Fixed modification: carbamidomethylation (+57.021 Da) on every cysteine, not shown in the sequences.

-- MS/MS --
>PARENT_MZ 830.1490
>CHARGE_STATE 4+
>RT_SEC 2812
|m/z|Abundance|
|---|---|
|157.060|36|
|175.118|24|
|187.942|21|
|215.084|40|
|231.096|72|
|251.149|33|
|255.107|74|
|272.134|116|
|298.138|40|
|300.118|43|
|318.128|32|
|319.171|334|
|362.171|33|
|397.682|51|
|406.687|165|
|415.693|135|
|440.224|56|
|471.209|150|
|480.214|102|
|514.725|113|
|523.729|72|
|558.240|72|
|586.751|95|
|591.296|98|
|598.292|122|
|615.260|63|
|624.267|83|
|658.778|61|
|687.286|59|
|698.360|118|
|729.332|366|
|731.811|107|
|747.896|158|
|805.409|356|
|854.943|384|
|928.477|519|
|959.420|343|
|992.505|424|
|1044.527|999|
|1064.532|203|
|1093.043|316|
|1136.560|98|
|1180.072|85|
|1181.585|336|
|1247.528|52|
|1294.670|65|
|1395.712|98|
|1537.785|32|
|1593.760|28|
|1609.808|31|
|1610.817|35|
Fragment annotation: 1044.527 y10, 928.477 y17++, 992.505 y19++, 854.943 y16++, 729.332 b7, 805.409 y15++, 959.420 b9, 1181.585 y11, 319.171 y3, 1093.043 y22++, 1064.532 y21++, 406.687 b8-H2O++, 747.896 y14++, 471.209 b9-H2O++, 415.693 b8++, 598.292 b6, 698.360 y13++, 272.134 b2, 514.725 b10-H2O++, 731.811 b16++, 480.214 b9++, 1395.712 y13, 1136.560 y23++, 591.296 y11++, 586.751 b12-H2O++, 1180.072 y24++, 624.267 b13++, 255.107 b2-NH3, 231.096 internal-TE, 523.729 b10++, 558.240 b11-H2O++, 1294.670 y12, 615.260 b13-H2O++, 658.778 b14-H2O++, 687.286 b15-H2O++, 440.224 b4, 1247.528 b13, 300.118 internal-TES-H2O, 1610.817 y15 iso1, 362.171 internal-FVD, 251.149 internal-LH, 318.128 internal-TES, 1609.808 y15, 175.118 y1
Sequence: DRPAGTMTESSGGSGAFVDVTLHPEVTLADGSR (high, 99%)
Modifications: none
Calculated mass: 3316.5630 Da
Mass error: +1.2 ppm
Share of listed intensity explained: 97%
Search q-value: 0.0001
From protein: OsmC-like protein (MSMEG_0552, A0QPX5)
Residues: 98-130
Protein's organism: Mycolicibacterium smegmatis
Observed mass: 3316.567 Da
Order not shown by the fragments: D1-R2, P3-A4, G5-T6, G15-A16, P24-D30, G31-S32

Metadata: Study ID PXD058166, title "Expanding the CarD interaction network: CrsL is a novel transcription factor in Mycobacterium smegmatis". The sample comes from Mycolicibacterium smegmatis. Recorded for this sample: material: cells; genotype: ApeB-FLAG; treatment: anhydrotetracycline induction; dose: 10 ng/mL anhydrotetracycline; time: stationary phase (24 h); medium: Middlebrook 7H9 with 0.2% glycerol and 0.05% Tween 80; extract: anti-FLAG immunoprecipitation eluate. Digested with trypsin. For these measurements the instrument was Orbitrap Fusion Lumos and fragmentation was done by HCD.